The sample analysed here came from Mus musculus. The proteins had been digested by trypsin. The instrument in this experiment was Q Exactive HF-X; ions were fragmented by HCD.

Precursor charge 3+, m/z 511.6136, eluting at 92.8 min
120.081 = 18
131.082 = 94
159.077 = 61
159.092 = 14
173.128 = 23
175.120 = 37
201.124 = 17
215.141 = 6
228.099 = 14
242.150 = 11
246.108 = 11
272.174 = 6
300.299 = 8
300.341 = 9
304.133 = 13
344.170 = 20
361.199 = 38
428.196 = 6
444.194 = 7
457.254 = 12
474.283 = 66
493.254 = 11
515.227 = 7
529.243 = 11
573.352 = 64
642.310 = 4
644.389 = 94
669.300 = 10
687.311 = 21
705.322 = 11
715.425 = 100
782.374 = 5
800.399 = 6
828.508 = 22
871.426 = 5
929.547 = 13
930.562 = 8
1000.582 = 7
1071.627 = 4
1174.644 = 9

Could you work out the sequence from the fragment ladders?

The neutral mass calculated from the precursor m/z 511.6136 and charge 3+ is 1531.819 Da.

The y ions, taken from the C-terminus, build up from water plus a proton (19.018):
y1 175.120: +156.102 = R
y2 361.199: +186.079 = W
y3 474.283: +113.084 = L/I
y4 573.352: +99.069 = V
y5 644.389: +71.037 = A
y6 715.425: +71.036 = A
y7 828.508: +113.083 = L/I
y8 929.547: +101.039 = T
y9 1000.582: +71.035 = A
y10 1071.627: +71.045 = A
y11 1174.644: +103.017 = C
Gap between the last y ion and the whole peptide (MH+): 358.18 = a stretch that the mass alone does not identify

Reading the b ions from the N-terminus, with a proton (1.007) as the start:
b2 159.077: +158.070 = a mass that would fit A + S, or G + T
b3 246.108: +87.031 = S
b 705.322: +459.214 = a stretch that the mass alone does not identify

b 246.108 plus y 1174.644 differs from the neutral mass plus two protons by 113.08 = L/I

What the steps support is [158.070]SLCAATLAAVLWR; they leave the rest open. L = Leu or Ile.

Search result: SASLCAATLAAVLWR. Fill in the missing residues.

SA accounts for the 158.070 gap (calc. 158.069).
Calculated mass 1531.818 Da; observed 1531.819 Da.

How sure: 99%
Ion assignments: 131.08: a2, 159.08: b2, 159.09: imm. W, 173.13: internal SL-CO, 175.12: y1, 201.12: internal SL, 215.14: internal TL, 228.10: b3-H2O, 242.15: internal AAV, 246.11: b3, 304.13: internal SLC, 344.17: y2-NH3, 361.20: y2, 444.19: b5-H2O, 457.25: y3-NH3, 474.28: y3, 515.23: b6-H2O, 573.35: y4, 644.39: y5, 687.31: b8-H2O, 705.32: b8, 715.43: y6, 800.40: b9-H2O, 828.51: y7, 871.43: b10-H2O, 929.55: y8, 1000.58: y9, 1071.63: y10, 1174.64: y11